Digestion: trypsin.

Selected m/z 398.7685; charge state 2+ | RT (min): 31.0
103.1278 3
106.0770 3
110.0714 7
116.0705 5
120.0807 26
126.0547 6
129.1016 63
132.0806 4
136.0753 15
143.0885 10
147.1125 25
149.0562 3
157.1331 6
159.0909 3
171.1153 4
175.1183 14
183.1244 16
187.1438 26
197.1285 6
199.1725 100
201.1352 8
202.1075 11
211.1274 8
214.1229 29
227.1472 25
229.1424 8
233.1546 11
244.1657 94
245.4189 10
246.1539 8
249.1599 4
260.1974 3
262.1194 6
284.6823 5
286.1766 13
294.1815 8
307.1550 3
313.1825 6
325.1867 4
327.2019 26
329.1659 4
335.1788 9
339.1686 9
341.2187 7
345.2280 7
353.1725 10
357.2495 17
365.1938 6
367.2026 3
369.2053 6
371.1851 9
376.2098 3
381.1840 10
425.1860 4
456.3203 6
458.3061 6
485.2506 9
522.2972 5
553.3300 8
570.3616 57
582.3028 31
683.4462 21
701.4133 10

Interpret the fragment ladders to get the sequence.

The precursor at m/z 398.7685 with charge 2+ has a neutral mass of 795.522 Da.

y ladder (C-terminus first), start = water + proton (19.018):
y1 147.1125: +128.0947 = K
y2 244.1657: +97.0532 = P
y3 357.2495: +113.0838 = L/I
y4 456.3203: +99.0708 = V
y5 570.3616: +114.0413 = N
y6 683.4462: +113.0846 = L/I
The last y ion falls 113.08 short of MH+, which corresponds to L/I

The peptide assignment is LINVLPK, for which the calculated mass is 795.522 Da. Note that the steps do not separate L from I.

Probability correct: 99%
Ion assignments: 147.1125 is y1, 244.1657 is y2, 357.2495 is y3, 456.3203 is y4, 570.3616 is y5, 683.4462 is y6, 341.2187 is b3, 129.1016 is y1-H2O, 553.3300 is y5-NH3, 327.2019 is int. INV